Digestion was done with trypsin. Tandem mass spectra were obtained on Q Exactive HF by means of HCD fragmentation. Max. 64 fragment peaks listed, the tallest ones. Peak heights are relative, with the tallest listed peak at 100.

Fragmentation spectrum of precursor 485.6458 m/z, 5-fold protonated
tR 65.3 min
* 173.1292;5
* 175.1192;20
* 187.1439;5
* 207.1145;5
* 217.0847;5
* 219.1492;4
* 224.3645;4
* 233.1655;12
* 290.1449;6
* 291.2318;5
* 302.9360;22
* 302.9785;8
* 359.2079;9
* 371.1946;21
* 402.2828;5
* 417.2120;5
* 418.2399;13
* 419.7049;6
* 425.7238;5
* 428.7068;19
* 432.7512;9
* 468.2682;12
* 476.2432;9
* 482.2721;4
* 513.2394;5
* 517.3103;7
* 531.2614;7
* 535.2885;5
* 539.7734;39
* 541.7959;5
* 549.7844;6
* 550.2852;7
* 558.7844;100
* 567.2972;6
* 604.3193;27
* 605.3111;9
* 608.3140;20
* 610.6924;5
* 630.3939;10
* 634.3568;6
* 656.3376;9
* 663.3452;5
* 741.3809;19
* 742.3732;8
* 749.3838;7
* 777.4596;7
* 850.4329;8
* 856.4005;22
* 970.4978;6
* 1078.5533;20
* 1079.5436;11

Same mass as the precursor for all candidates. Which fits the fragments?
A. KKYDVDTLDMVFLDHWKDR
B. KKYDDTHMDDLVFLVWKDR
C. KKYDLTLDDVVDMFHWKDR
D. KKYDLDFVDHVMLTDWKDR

Option: A; peptide: KKYDVDTLDMVFLDHWKDR.

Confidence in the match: very strong
Fragment annotation:
mz,ion
558.7844,y8²⁺
539.7734,b9²⁺
604.3193,y4
856.4005,y6
371.1946,y5²⁺
1078.5533,b9
608.3140,y9²⁺
175.1192,y1
741.3809,y5
428.7068,y6²⁺
418.2399,y3
476.2432,y7-H2O²⁺
850.4329,b7
550.2852,y8-H2O²⁺ M+1
531.2614,b9-NH3²⁺
749.3838,b6
549.7844,y8-H2O²⁺
419.7049,y6-H2O²⁺
290.1449,y2
634.3568,b5
417.2120,b7-NH3²⁺
425.7238,b7²⁺
535.2885,b4